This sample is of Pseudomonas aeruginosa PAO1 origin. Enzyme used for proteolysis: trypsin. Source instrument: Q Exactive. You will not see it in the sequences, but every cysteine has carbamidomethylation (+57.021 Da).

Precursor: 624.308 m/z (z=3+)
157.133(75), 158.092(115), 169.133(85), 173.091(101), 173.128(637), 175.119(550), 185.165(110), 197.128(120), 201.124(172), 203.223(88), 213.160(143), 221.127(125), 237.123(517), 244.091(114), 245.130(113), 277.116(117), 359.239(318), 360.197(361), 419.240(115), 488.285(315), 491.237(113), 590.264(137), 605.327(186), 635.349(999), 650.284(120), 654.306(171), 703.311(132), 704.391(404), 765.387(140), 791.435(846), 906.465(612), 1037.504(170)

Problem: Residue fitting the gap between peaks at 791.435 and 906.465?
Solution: Observed difference: 115.030. Matching residue: aspartate (D). Residue mass: 115.027.

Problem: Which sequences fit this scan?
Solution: TYADQAALMDGVFELAR, 90%

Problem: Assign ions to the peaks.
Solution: {"y1-17": 158.092, "y1": 175.119, "a2": 237.123, "int(DQ)": 244.091, "int(LM)": 245.130, "int(FE)": 277.116, "y3": 359.239, "y4": 488.285, "y5": 635.349, "y7": 791.435, "y8": 906.465, "y9": 1037.504}

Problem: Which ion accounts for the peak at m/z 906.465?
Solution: Ion y8 is the peak at m/z 906.465: the last 8 residues (DGVFELAR), charge 1+.